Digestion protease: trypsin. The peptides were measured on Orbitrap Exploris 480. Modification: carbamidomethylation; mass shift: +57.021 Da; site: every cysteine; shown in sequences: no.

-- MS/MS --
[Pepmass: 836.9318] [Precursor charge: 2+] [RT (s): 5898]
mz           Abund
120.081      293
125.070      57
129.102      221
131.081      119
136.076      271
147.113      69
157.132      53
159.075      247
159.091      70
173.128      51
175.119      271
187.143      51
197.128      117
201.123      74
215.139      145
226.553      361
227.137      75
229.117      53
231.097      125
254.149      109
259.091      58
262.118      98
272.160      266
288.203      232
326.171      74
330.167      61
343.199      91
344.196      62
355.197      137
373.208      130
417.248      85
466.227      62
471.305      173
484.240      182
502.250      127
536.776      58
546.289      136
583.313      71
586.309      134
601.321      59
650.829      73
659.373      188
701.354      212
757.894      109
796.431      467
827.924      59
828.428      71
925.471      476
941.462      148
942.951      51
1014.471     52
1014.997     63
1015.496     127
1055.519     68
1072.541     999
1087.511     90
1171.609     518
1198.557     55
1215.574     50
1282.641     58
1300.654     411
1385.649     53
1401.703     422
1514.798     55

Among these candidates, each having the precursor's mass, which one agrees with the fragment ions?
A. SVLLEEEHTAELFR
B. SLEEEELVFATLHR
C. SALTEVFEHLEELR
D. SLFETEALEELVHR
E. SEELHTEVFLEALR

C

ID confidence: almost certain
Matched peaks:
175.119 → y1
288.203 → y2
417.248 → y3
546.289 → y4
659.373 → y5
796.431 → y6
925.471 → y7
1072.541 → y8
536.776 → y8^2
1171.609 → y9
586.309 → y9^2
1300.654 → y10
650.829 → y10^2
1401.703 → y11
701.354 → y11^2
757.894 → y12^2
159.075 → b2
272.160 → b3
373.208 → b4
502.250 → b5
601.321 → b6
1385.649 → b12
1055.519 → y8-NH3
1282.641 → y10-H2O
254.149 → b3-H2O
355.197 → b4-H2O
484.240 → b5-H2O
583.313 → b6-H2O
131.081 → a2
827.924 → precursor-H2O^2
187.143 → int(LT-CO)
197.128 → int(LT-H2O)
201.123 → int(EV-CO)
215.139 → int(LT)
229.117 → int(EV)
231.097 → int(TE)
259.091 → int(EE)
330.167 → int(TEV)
120.081 → immonium F
828.428 → precursor-H2O^2 isotope